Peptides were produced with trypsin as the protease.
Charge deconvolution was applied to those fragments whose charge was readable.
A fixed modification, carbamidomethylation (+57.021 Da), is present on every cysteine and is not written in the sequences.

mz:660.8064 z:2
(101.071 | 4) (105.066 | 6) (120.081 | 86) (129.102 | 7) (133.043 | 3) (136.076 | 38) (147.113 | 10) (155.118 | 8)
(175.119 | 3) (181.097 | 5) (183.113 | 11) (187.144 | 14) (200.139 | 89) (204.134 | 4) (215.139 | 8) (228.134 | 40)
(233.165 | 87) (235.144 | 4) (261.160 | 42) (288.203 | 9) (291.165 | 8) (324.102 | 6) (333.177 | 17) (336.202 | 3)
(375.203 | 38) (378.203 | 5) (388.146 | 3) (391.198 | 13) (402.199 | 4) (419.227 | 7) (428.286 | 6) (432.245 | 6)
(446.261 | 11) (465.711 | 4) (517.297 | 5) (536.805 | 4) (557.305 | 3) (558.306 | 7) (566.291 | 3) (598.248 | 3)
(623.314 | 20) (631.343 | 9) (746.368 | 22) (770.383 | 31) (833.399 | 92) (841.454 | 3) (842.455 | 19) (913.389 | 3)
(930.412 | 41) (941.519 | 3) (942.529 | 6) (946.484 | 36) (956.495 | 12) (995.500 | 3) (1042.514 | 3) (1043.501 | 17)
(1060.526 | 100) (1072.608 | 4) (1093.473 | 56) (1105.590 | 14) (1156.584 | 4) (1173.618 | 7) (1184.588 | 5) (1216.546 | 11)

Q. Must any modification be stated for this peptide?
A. The answer is no.

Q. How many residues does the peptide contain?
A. 11 residues in total.

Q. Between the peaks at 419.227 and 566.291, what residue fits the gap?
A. That is a gap of 147.064, so it matches phenylalanine (F) (residue mass 147.068).

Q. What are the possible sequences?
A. NLYCFGFQSGK (secure)

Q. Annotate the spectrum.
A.
101.071: immonium Q
120.081: immonium F
129.102: y1-H2O
133.043: immonium C(cam)
136.076: immonium Y
147.113: y1
200.139: a2
204.134: y2
228.134: b2
291.165: y3
391.198: b3
402.199: y4-NH3
419.227: y4
465.711: y8++
566.291: y5
623.314: y6
770.383: y7
913.389: y8-NH3
930.412: y8
1093.473: y9